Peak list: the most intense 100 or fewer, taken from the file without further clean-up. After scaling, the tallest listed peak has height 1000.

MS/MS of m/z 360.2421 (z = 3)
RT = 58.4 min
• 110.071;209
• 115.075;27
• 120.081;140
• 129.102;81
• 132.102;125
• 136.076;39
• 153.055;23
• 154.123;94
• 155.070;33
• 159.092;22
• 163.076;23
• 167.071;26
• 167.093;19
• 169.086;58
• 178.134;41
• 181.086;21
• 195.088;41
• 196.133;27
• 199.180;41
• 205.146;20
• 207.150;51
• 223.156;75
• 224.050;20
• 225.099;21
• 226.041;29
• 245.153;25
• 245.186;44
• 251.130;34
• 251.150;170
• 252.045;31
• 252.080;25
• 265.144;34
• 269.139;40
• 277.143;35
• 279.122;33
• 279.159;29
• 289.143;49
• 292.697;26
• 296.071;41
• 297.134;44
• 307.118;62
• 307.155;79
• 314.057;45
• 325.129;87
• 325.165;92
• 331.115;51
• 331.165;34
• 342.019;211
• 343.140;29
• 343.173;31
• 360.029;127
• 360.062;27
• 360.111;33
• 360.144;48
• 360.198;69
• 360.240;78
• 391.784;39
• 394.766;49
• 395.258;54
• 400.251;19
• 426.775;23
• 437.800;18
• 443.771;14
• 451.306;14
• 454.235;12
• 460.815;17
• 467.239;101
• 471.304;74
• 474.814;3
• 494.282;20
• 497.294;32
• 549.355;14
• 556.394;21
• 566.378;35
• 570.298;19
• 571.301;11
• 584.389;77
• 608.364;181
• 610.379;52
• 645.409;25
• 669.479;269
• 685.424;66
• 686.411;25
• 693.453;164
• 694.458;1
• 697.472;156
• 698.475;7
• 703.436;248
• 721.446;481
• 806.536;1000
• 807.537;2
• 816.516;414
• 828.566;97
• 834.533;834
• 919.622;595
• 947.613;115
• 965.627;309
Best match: LHSRVKLIL (99%)
Molecular formula: C50H91N15O11 | Calculated monoisotopic mass: 1077.7022 Da | Mass error: +2.1 ppm | Matched intensity: 58% | Neutral mass: 1077.704 Da | Order not fixed by the main ion series: S3-R4, V5-K6
Assignments:
m/z 806.536: a7+
m/z 834.533: b7+
m/z 919.622: a8+
m/z 721.446: b6+
m/z 816.516: b7-H2O+
m/z 965.627: y8+
m/z 703.436: b6-H2O+
m/z 110.071: immonium H
m/z 251.150: b2+
m/z 693.453: a6+
m/z 132.102: y1+
m/z 947.613: b8+
m/z 828.566: y7+
m/z 360.240: precursor+++
m/z 223.156: a2+
m/z 471.304: internal-SRVK
m/z 245.186: y2+
m/z 494.282: b4+
m/z 807.537: a7+ M+1
m/z 694.458: a6+ M+1

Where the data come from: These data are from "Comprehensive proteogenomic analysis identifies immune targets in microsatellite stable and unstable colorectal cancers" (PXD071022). The specimen is from Homo sapiens. Sample details: material: primary tumor tissue (colon); clinical group: colorectal adenocarcinoma; extract: HLA class I peptides (W6/32 immunoprecipitation). No protease was used to prepare these peptides. Run on Orbitrap Ascend.